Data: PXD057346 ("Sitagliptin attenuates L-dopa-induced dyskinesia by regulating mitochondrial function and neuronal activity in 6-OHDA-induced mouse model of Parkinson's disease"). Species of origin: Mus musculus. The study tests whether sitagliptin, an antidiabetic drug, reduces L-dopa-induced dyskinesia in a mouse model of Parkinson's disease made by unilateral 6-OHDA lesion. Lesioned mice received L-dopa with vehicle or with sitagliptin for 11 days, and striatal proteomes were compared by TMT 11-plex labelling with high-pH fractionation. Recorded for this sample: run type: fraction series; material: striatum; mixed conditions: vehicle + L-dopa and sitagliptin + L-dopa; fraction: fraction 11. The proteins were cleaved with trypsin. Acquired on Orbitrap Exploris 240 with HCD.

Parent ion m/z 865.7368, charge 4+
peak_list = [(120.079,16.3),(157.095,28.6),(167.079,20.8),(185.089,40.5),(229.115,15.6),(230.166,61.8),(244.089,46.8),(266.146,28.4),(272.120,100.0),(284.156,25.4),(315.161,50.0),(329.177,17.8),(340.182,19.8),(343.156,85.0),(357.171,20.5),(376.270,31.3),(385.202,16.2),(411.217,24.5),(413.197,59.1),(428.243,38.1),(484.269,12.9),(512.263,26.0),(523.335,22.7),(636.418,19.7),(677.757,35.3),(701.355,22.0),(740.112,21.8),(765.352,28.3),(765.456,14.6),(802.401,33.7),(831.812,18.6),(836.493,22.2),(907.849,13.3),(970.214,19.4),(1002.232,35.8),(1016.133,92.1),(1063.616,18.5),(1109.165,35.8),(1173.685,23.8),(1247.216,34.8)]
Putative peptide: VGDAIPSVEVFEGEPGK[TMT6plex]K[TMT6plex]VNLAELFK[TMT6plex]
Reliability: confident, 99%
PTMs: a TMT 6/10/11-plex tag on K17, a TMT 6/10/11-plex tag on K18 and a TMT 6/10/11-plex tag on K26
Chemical formula: C151[13C]12H262N33[15N]3O45
Calculated mass: 3458.9633 Da
Intensity explained: 80%
Backbone bonds with an ion: 15 of 25
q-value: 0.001
Protein match: Peroxiredoxin-5, mitochondrial (Prdx5, P99029)
Observed mass: 3458.918 Da
Residues the ladder does not order: V1-G2, P6-V8, E9-V10, G13-E14, P15-V19, N20-L21
Fragment matches:
| m/z | ion |
|---|---|
| 376.270 | y1 +K[TMT6plex] |
| 523.335 | y2 +F |
| 636.418 | y3 +L |
| 765.456 | y4 +E |
| 836.493 | y5 +A |
| 1063.616 | y7 +NL |
| 1016.133 | y12++ |
| 677.757 | y12+++ |
| 1109.165 | y14++ +GE |
| 1173.685 | y15++ +E |
| 1247.216 | y16++ +F |
| 831.812 | y16+++ |
| 907.849 | y18+++ +EV |
| 1002.232 | y21+++ +PSV |
| 157.095 | b2 +VG |
| 272.120 | b3 +D |
| 343.156 | b4 +A |
| 315.161 | a4 |
| 167.079 | int. PS-H2O |
| 185.089 | int. PS |
| 229.115 | int. VE |
| 244.089 | int. GDA |
| 266.146 | int. PSV-H2O |
| 284.156 | int. PSV |
| 357.171 | int. GDAI |
| 413.197 | int. PSVE |
| 512.263 | int. PSVEV |
| 120.079 | Imm-F |
| 230.166 | intact tag |